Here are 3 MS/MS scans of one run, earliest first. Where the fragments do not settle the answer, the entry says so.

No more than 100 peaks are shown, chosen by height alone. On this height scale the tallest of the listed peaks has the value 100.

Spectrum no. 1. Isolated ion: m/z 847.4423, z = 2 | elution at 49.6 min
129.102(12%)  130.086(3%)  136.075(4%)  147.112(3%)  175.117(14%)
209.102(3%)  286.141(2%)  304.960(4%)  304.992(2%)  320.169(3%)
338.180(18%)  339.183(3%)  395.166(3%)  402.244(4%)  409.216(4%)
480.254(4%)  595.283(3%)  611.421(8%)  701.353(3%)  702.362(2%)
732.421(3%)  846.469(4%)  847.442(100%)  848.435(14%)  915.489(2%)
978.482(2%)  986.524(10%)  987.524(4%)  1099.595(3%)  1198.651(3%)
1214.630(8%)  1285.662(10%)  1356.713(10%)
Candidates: no reliable match

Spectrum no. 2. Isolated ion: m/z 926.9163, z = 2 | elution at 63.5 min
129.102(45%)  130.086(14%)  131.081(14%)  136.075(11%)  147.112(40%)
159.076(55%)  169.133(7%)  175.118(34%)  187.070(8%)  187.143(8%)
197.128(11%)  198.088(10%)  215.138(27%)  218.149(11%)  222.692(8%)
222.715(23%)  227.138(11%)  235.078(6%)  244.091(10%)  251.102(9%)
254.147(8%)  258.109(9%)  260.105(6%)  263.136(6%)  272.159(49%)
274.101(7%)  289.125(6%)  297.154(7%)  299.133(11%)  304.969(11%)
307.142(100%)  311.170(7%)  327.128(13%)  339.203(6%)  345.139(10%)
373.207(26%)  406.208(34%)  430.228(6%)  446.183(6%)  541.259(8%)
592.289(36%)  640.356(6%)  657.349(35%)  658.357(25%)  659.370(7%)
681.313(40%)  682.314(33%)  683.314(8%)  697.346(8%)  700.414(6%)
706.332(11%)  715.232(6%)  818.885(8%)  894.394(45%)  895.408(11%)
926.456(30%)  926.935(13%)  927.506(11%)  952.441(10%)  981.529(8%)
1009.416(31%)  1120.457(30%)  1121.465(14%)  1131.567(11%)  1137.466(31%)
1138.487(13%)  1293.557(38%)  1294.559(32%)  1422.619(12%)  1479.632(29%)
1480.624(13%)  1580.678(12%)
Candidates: not identified

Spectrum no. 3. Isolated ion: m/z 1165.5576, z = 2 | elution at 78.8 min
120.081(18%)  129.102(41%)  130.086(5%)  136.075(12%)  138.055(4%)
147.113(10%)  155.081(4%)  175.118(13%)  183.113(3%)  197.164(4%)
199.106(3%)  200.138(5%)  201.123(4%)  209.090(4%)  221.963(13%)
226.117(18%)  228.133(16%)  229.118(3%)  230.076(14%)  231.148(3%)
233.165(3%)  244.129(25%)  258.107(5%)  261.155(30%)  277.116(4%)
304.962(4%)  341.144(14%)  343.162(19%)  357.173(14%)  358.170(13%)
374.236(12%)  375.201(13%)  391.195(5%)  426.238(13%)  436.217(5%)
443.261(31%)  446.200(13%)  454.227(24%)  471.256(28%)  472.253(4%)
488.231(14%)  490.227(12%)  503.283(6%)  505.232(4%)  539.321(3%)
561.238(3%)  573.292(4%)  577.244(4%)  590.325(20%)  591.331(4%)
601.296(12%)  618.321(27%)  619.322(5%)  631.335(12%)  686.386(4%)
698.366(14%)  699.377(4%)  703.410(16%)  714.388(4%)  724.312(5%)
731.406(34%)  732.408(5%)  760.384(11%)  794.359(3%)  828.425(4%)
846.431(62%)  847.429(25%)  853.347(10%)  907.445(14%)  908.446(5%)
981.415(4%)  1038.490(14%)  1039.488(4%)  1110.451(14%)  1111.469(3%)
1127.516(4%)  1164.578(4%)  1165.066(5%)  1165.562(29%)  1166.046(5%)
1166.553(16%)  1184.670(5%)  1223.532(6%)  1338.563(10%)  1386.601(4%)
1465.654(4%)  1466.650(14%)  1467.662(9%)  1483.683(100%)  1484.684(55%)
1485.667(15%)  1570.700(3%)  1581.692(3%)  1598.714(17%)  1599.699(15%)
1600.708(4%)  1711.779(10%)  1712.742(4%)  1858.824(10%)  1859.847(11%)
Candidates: unidentified

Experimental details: The sample derives from Mus musculus. Sample conditions: material: male germ cells; fraction: fraction 2. Enzyme used for proteolysis: trypsin. The spectra come from Q Exactive HF, and fragmentation was by HCD.